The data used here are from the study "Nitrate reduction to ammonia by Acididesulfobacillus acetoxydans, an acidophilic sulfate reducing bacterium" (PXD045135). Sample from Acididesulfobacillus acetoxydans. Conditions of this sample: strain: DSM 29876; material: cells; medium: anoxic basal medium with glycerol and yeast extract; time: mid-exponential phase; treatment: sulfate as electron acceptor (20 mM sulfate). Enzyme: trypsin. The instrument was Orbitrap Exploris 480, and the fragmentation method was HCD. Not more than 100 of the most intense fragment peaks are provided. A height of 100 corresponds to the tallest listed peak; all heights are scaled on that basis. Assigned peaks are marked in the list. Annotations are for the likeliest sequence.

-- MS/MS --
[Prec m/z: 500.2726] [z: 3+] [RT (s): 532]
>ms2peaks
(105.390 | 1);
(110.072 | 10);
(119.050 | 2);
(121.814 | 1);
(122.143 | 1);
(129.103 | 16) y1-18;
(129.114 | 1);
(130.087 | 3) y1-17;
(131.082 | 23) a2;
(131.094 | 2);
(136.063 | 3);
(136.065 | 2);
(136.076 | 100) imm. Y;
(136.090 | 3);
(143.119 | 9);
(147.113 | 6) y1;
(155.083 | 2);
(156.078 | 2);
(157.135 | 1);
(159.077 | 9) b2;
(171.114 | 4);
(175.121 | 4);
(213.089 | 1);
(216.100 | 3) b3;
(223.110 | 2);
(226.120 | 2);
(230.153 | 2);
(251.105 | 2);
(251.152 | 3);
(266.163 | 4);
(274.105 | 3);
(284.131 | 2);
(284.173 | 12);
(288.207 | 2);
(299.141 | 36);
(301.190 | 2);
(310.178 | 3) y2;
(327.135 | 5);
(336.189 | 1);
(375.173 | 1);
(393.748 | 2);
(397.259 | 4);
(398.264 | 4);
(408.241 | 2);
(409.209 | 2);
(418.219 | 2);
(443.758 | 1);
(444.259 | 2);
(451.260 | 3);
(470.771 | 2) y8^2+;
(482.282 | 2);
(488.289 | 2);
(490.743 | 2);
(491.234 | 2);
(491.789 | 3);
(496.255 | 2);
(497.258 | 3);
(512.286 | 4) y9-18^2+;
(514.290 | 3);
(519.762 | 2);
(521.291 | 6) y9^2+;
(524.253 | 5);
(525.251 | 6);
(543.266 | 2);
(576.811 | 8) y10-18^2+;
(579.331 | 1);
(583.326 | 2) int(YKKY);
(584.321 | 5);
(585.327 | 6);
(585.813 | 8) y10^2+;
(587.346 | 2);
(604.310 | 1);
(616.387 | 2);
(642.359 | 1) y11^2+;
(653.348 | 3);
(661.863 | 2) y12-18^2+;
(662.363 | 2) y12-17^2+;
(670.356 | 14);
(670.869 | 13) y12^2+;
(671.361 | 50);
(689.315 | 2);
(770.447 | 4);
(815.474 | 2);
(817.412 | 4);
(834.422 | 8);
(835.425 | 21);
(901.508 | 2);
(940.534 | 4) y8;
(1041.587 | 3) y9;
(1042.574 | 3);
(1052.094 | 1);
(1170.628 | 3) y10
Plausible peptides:
- SAGIETGGPYKKYK [confident, 99%]
Mods: none
Matched intensity: 41%
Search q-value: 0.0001
Protein match: PrkA serine protein kinase C-terminal domain (DEACI_1900, A0A8S0XBH5)
Neutral mass: 1497.796 Da
Residues the ladder does not order: S1-A2, G7-K12